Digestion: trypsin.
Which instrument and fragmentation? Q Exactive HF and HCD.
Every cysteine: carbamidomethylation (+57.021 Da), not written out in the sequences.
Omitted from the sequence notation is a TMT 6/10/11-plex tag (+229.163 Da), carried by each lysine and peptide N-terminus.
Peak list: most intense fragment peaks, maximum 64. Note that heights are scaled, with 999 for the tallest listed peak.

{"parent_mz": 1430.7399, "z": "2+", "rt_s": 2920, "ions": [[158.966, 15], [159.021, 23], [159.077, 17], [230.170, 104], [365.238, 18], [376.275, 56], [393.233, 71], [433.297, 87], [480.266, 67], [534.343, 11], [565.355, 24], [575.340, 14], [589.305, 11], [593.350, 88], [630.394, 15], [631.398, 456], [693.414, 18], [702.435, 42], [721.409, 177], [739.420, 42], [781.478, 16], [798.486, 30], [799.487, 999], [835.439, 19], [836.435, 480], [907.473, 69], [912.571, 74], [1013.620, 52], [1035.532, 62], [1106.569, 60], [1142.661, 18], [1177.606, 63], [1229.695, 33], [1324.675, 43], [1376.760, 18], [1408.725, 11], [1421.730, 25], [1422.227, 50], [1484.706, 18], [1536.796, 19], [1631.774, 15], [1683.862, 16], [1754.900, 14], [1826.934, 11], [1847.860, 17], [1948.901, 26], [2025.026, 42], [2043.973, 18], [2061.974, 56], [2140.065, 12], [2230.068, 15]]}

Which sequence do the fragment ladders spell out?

Neutral precursor mass: 2859.465 Da, from m/z 1430.7399 at charge 2+.

y ladder as read from the C-terminus, with water plus a proton (19.018) as the base:
y1 376.275: +357.257 = K(+229.16)
y2 433.297: +57.022 = G
y3 534.343: +101.046 = T
y4 631.398: +97.055 = P
y5 702.435: +71.037 = A
y6 799.487: +97.052 = P
y7 912.571: +113.084 = L/I
y8 1013.620: +101.049 = T
y9 1142.661: +129.041 = E
y10 1229.695: +87.034 = S
y11 1376.760: +147.065 = F
y12 1536.796: +160.036 = C(+57.02)
y13 1683.862: +147.066 = F
y14 1754.900: +71.038 = A
y? 2025.026: +270.126 = possibly N + R
y? 2140.065: +115.039 = maybe D
The last y ion falls 720.41 short of MH+, which corresponds to a gap, left open

b series, N-terminal end first, starting from the mass of a proton (1.007):
b1 393.233: +392.226 = Y with the terminal +229.16
b2 480.266: +87.033 = S
b3 593.350: +113.084 = L/I
b4 721.409: +128.059 = Q
b5 836.435: +115.026 = maybe D
b6 907.473: +71.038 = A
b7 1035.532: +128.059 = Q
b8 1106.569: +71.037 = A
b9 1177.606: +71.037 = A
b10 1324.675: +147.069 = F
b11 1484.706: +160.031 = C(+57.02)
b12 1631.774: +147.068 = F
b14 1847.860: +216.086 = possibly D + T, or E + S
b15 1948.901: +101.041 = T
b16 2061.974: +113.073 = L/I
b18 2230.068: +168.094 = possibly A + P

From these steps alone: YSLQ[gap 115.026]AQAAFCFSETLPAPTGK. Mass does not tell L from I, so L stands for either.

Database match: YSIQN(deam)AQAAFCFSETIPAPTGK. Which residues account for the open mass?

115.026 = N(deam) (calculated 115.027)
Total: 2859.452 Da calculated, 2859.465 Da from the precursor.

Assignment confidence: confident
Fragment matches: 376.275: y1 | 433.297: y2 | 534.343: y3 | 631.398: y4 | 702.435: y5 | 799.487: y6 | 912.571: y7 | 1013.620: y8 | 1142.661: y9 | 1229.695: y10 | 1376.760: y11 | 1536.796: y12 | 1683.862: y13 | 1754.900: y14 | 2025.026: y17 | 2140.065: y18 | 393.233: b1 | 480.266: b2 | 593.350: b3 | 721.409: b4 | 836.435: b5 | 907.473: b6 | 1035.532: b7 | 1106.569: b8 | 1177.606: b9 | 1324.675: b10 | 1484.706: b11 | 1631.774: b12 | 1847.860: b14 | 1948.901: b15 | 2061.974: b16 | 2230.068: b18 | 781.478: y6-H2O | 575.340: b3-H2O | 2043.973: b16-H2O | 365.238: a1 | 565.355: a3 | 693.414: a4 | 1421.730: p-H2O^2 | 1422.227: p-NH3^2 | 159.077: int(TG) | 230.170: intact tag